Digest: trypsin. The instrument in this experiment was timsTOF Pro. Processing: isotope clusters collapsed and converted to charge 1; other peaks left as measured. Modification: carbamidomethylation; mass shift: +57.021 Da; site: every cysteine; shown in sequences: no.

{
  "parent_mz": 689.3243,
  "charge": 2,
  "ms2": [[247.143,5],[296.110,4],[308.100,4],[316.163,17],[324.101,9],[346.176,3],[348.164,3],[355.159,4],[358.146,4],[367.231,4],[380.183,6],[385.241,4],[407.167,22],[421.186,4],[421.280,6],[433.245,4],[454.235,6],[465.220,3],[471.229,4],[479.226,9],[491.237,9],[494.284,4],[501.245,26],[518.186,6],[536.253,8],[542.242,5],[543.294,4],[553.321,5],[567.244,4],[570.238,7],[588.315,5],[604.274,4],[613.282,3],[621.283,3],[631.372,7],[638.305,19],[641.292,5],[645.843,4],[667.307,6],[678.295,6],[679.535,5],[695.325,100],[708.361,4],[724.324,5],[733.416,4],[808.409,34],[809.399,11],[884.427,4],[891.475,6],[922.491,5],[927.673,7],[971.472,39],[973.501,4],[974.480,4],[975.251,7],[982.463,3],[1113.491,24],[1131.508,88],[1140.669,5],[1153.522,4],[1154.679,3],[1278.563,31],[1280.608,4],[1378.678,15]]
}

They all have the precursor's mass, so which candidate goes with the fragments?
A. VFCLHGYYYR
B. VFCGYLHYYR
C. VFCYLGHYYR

Which one? C, VFCYLGHYYR.

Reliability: almost certain
Matched peaks:
* 247.143 = b(2)
* 324.101 = int CY
* 348.164 = y(5) 2+
* 501.245 = y(3)
* 542.242 = a(4)
* 570.238 = b(4)
* 621.283 = y(4)-NH3
* 638.305 = y(4)
* 678.295 = y(5)-NH3
* 695.325 = y(5)
* 808.409 = y(6)
* 971.472 = y(7)
* 1131.508 = y(8)
* 1278.563 = y(9)